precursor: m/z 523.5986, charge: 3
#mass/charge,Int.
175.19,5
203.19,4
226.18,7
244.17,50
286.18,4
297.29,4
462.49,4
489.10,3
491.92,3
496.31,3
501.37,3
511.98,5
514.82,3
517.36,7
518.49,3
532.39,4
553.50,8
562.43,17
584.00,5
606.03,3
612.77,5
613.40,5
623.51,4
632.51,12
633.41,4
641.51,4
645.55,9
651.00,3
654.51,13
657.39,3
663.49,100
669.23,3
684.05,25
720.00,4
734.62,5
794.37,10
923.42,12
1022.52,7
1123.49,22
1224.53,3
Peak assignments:
175.19,a2+
203.19,b2+
226.18,y2-H2O+
244.17,y2+
286.18,b3-H2O+
584.00,y9++
606.03,b10++
654.51,b11-H2O++
663.49,b11++
669.23,b6+
684.05,y11++
734.62,y12++
Assignment: TTTVEHRTHFDPK (99%)
Modified residues: none
Molecular formula: C68H105N21O22
Precursor mass error: -0.2 ppm
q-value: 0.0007
Taxon: Pogona vitticeps

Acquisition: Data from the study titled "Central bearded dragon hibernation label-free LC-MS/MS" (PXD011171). The material is from Pogona vitticeps. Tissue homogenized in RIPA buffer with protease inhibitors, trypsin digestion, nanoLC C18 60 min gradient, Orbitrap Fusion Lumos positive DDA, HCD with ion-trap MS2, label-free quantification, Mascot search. The digestion used trypsin. The spectra were recorded on Orbitrap Fusion Lumos. The fragment scans are low resolution (about ±0.5 m/z).